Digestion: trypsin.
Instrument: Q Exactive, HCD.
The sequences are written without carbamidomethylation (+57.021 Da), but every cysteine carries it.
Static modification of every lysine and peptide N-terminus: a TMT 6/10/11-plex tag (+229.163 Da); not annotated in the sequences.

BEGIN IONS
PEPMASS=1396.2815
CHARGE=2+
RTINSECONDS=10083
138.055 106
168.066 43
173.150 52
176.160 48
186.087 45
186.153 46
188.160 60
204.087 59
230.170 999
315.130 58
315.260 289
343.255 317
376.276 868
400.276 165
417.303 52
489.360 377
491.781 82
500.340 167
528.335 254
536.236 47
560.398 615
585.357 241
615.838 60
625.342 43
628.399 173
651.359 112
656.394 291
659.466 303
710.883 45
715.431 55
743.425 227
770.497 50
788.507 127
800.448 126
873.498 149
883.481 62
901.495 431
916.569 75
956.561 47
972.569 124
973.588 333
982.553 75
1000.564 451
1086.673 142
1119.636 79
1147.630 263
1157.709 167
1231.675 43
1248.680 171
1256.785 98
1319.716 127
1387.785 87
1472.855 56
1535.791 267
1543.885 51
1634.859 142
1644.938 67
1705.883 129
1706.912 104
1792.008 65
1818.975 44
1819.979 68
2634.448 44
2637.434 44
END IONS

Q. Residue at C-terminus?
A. Residue: lysine (K).

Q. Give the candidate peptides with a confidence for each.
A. IGQGASGTVFTATDVALGQEVAIK (confidence 99%)

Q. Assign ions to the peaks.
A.
230.170,whole tag
376.276,y1
560.398,y3
1000.564,b9
901.495,b8
489.360,y2
973.588,y7
343.255,b1
659.466,y4
656.394,b5
315.260,a1
1535.791,b14
1147.630,b10
528.335,b3
585.357,b4
743.425,b6
628.399,a5
1248.680,b11
500.340,a3
1157.709,y9
400.276,b2
873.498,a8
1086.673,y8
1634.859,b15
1705.883,b16
1319.716,b12
788.507,y5
800.448,b7
972.569,a9
1256.785,y10
1119.636,a10
916.569,y6
982.553,b9-H2O
1819.979,b17+i
1644.938,y14
1792.008,y15
883.481,b8-H2O
315.130,int GQE
1472.855,y12
715.431,a6
1543.885,y13
770.497,y5-H2O
956.561,y7-NH3
186.087,int GQ
1818.975,b17

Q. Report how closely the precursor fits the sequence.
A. Calc. m/z 1396.2839, error -1.7 ppm.